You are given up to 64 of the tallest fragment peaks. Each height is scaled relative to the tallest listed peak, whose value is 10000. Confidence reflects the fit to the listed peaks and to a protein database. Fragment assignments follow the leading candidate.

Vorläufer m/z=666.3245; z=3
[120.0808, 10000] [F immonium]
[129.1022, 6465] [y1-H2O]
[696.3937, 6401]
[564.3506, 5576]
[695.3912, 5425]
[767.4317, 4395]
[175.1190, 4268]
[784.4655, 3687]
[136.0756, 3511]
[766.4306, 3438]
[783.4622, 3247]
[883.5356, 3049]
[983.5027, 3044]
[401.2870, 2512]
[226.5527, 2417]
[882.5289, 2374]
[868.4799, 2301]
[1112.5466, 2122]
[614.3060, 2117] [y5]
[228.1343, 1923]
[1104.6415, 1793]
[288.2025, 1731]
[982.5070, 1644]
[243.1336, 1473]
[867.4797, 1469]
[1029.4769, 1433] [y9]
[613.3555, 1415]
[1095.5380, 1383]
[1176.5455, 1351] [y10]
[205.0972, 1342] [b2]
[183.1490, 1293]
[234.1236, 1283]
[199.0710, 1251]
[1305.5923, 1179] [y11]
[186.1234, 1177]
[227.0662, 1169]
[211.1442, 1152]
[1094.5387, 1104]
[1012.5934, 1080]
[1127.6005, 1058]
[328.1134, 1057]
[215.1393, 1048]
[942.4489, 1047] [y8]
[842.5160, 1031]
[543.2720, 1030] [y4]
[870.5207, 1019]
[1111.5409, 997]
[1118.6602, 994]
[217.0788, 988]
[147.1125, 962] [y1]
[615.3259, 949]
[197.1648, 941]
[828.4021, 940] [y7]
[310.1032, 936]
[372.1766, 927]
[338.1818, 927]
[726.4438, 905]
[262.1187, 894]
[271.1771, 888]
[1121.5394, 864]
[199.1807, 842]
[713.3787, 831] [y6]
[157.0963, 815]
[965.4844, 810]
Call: FGLNFIEFSNN[Deamidated]VAC[Carbamidomethyl]HVK [0.95]
Molecular formula: C91H133N23O26S
Bond coverage: 10 of 16
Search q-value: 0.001
Protein's organism: Fervidobacterium pennivorans
Measured neutral mass: 1995.952 Da

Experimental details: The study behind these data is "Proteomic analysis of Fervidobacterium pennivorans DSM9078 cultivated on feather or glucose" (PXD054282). Sampled organism(s): Fervidobacterium pennivorans DSM 9078. Conditions of this sample: strain: DSM 9078; genome: CP003260. Proteins were digested with trypsin. Spectrometer: Orbitrap Exploris 480.